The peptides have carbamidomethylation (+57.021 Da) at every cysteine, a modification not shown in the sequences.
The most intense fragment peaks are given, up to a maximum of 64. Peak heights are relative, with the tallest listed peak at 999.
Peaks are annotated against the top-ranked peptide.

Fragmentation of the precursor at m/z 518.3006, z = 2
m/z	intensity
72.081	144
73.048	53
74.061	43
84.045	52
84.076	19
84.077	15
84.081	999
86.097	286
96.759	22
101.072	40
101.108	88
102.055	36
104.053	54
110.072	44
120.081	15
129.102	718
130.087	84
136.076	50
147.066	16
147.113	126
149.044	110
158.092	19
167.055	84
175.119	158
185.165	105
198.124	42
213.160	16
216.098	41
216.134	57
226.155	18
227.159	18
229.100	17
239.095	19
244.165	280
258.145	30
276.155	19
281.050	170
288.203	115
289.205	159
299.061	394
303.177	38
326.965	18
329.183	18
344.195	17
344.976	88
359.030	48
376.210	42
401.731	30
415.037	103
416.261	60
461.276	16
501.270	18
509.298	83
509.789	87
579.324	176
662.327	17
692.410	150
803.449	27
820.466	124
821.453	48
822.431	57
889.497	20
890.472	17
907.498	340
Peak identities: 84.045 -> imm Q-NH3 | 84.081 -> imm K-NH3 | 86.097 -> imm L/I | 101.072 -> imm Q | 101.108 -> a1+ | 136.076 -> imm Y | 158.092 -> y1-NH3+ | 175.119 -> y1+ | 198.124 -> b2-H2O+ | 216.134 -> b2+ | 303.177 -> y2+ | 329.183 -> int(SQL) | 344.195 -> b3+ | 416.261 -> y3+ | 509.298 -> precursor-H2O++ | 509.789 -> precursor-NH3++ | 579.324 -> y4+ | 692.410 -> y5+ | 820.466 -> y6+ | 890.472 -> y7-NH3+ | 907.498 -> y7+
Interpretation: KSQLYLQR
Match confidence: confident, 99%
Lower-ranked matches: nothing close
Formula: C46H78N14O13 | Precursor error: -0.6 ppm | Explained intensity: 45% | Backbone bonds with an ion: 7 of 7 | Observed mass: 1034.587 Da | Order not shown by the fragments: none

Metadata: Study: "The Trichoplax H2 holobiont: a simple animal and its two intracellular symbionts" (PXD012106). The sample material stems from Trichoplax sp. H2. Sample conditions: material: whole animals. enzyme=trypsin. Fragmentation: HCD; instrument: Q Exactive.